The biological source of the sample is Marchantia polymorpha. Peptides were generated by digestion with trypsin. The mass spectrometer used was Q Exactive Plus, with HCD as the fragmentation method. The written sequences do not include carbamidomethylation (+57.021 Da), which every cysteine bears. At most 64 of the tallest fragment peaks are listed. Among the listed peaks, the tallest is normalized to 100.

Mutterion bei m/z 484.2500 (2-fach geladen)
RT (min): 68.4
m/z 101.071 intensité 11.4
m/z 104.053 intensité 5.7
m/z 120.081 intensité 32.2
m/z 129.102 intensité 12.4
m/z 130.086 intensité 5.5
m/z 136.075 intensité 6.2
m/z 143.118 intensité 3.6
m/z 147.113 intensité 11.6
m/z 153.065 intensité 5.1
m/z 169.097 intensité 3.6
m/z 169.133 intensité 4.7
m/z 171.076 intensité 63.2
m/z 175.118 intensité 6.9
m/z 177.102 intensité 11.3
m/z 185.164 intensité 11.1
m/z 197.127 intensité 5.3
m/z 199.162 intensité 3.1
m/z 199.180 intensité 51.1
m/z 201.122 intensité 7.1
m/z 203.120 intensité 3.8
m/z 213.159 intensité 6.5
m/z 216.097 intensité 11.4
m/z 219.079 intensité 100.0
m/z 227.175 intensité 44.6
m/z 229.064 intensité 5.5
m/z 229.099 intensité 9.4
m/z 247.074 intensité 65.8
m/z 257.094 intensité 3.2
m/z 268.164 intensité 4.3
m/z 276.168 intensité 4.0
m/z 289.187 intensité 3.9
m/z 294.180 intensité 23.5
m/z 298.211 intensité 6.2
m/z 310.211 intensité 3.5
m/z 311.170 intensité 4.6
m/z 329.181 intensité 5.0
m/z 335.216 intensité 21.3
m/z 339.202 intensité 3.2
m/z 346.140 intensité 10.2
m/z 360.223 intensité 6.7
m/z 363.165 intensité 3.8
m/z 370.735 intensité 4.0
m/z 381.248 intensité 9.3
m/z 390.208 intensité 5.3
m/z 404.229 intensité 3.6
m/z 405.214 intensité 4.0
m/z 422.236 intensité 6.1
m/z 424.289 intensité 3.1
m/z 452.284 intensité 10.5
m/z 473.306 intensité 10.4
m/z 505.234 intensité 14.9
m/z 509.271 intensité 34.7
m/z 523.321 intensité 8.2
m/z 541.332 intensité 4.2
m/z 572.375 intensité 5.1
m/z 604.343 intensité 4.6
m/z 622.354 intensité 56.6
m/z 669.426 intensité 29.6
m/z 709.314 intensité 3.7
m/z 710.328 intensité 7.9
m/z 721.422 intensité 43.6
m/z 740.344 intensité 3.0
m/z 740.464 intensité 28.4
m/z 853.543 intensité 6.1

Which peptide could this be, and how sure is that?
DMVLSQFK
Match confidence: 99%

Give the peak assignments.
147.113: y(1)
294.180: y(2)
422.236: y(3)
509.271: y(4)
622.354: y(5)
721.422: y(6)
247.074: b(2)
346.140: b(3)
129.102: y(1)-H2O
130.086: y(1)-NH3
276.168: y(2)-H2O
404.229: y(3)-H2O
405.214: y(3)-NH3
604.343: y(5)-H2O
229.064: b(2)-H2O
219.079: a(2)
185.164: internal VL-CO
201.122: internal LS
213.159: internal VL
216.097: internal SQ
311.170: internal LSQ-H2O
329.181: internal LSQ
363.165: internal SQF
101.071: imm. Q
104.053: imm. M
120.081: imm. F

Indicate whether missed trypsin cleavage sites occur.
None.

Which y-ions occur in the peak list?
y1, y2, y3, y4, y5 and y6.

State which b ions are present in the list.
b2 and b3.

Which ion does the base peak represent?
m/z 219.079 is labelled a(2), which refers to the first 2 residues (DM), charge 1+, minus CO.